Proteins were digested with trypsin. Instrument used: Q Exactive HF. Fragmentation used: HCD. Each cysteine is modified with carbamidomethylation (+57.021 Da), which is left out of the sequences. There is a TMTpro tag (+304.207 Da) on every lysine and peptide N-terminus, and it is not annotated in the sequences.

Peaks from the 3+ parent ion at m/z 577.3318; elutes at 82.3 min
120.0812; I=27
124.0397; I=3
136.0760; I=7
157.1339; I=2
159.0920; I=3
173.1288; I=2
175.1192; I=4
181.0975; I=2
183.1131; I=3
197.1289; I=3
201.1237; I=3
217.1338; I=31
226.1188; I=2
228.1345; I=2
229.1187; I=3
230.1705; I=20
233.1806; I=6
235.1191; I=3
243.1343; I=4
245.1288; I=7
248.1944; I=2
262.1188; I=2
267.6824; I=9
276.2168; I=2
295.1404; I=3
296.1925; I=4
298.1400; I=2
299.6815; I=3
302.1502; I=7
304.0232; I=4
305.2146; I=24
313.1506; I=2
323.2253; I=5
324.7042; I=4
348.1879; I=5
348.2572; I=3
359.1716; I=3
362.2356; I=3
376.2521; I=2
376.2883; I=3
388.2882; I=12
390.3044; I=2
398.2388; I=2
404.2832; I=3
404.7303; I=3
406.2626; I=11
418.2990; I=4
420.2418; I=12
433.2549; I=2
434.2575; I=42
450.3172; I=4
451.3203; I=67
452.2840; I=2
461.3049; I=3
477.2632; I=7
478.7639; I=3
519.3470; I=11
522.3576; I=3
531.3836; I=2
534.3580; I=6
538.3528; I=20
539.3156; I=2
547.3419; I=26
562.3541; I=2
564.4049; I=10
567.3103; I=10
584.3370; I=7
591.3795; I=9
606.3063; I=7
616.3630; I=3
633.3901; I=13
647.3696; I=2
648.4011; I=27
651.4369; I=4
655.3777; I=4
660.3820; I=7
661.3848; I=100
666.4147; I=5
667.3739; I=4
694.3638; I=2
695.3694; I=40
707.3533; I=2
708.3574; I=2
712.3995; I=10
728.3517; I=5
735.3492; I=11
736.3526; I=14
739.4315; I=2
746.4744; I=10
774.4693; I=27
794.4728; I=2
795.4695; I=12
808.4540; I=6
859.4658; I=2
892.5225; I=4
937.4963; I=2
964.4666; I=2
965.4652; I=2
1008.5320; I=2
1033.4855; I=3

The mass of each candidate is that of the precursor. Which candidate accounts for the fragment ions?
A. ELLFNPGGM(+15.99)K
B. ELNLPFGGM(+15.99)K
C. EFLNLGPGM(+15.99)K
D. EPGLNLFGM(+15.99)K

Final answer: B, ELNLPFGGM(+15.99)K. b and y ions with a match: 6 for A, 10 for B, 5 for C and 4 for D.

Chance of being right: 99%
Matched peaks:
mz,ion
451.3203,y1
299.6815,y2++
655.3777,y3
712.3995,y4
859.4658,y5
478.7639,y6++
434.2575,b1
547.3419,b2
661.3848,b3
774.4693,b4
534.3580,y2-CH4SO
267.6824,y2-CH4SO++
591.3795,y3-CH4SO
648.4011,y4-CH4SO
695.3694,y4-NH3
348.1879,y4-NH3++
795.4695,y5-CH4SO
892.5225,y6-CH4SO
406.2626,a1
519.3470,a2
633.3901,a3
746.4744,a4
217.1338,internal-PF-CO
228.1345,internal-LN
245.1288,internal-PF
262.1188,internal-FGG
302.1502,internal-PFG
359.1716,internal-PFGG
120.0812,immonium F
305.2146,intact tag